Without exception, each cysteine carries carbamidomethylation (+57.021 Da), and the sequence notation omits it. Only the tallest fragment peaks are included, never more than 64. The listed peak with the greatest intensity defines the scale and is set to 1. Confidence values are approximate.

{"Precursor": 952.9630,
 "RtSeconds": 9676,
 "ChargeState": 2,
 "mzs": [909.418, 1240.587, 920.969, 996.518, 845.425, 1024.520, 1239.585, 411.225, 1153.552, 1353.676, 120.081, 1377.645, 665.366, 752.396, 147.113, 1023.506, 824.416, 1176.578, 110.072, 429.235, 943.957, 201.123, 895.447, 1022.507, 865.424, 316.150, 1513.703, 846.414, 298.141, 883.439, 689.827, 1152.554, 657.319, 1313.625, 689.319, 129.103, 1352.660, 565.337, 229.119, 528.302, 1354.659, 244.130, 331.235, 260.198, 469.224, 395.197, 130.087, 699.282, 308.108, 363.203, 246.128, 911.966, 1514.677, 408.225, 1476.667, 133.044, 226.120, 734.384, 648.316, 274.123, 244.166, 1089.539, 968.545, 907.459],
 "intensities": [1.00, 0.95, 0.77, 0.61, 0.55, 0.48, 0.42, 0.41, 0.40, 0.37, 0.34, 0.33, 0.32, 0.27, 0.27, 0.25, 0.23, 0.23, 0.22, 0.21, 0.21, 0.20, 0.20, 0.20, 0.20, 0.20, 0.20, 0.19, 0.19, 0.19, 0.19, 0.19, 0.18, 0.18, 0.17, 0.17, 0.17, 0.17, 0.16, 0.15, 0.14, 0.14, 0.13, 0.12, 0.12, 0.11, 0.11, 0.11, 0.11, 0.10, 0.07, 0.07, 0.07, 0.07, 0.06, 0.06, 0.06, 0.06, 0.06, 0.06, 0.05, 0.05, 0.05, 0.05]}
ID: DISLVHSMIPLGSCTM(+15.99)K
Estimated probability: 0.90
Other candidates: -
PTMs: oxidation on M16; Elemental formula: C80H137N21O26S3; Theoretical neutral mass: 1903.9206 Da; Explained intensity: 70%; Backbone bonds with an ion: 12 of 16; Neutral mass: 1903.911 Da
Fragment matches: {"imm(H)": 110.072, "y_1-H2O": 129.103, "y_1-NH3": 130.087, "imm(C(cam))": 133.044, "y_1": 147.113, "a_2": 201.123, "b_2": 229.119, "b_3-H2O": 298.141, "b_3": 316.150, "y_3": 395.197, "b_4-H2O": 411.225, "b_4": 429.235, "int. HSMI": 469.224, "b_5": 528.302, "y_12-CH4SO²⁺": 657.319, "b_6": 665.366, "y_12²⁺": 689.319, "y_12²⁺ iso1": 689.827, "y_6": 699.282, "b_7-H2O": 734.384, "b_7": 752.396, "y_8-CH4SO": 845.425, "b_8-H2O": 865.424, "b_8": 883.439, "y_16²⁺": 895.447, "y_8": 909.418, "p-CH4SO²⁺": 920.969, "p-H2O²⁺": 943.957, "b_9": 996.518, "y_9": 1022.507, "y_9 iso1": 1023.506, "y_10-CH4SO": 1089.539, "y_10": 1153.552, "y_11-CH4SO": 1176.578, "y_11": 1240.587, "y_12": 1377.645}

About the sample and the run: Source organism: Homo sapiens. Experimental condition: method: Q Exactive, LC-MS/MS. Digested with trypsin. Frag. method: HCD.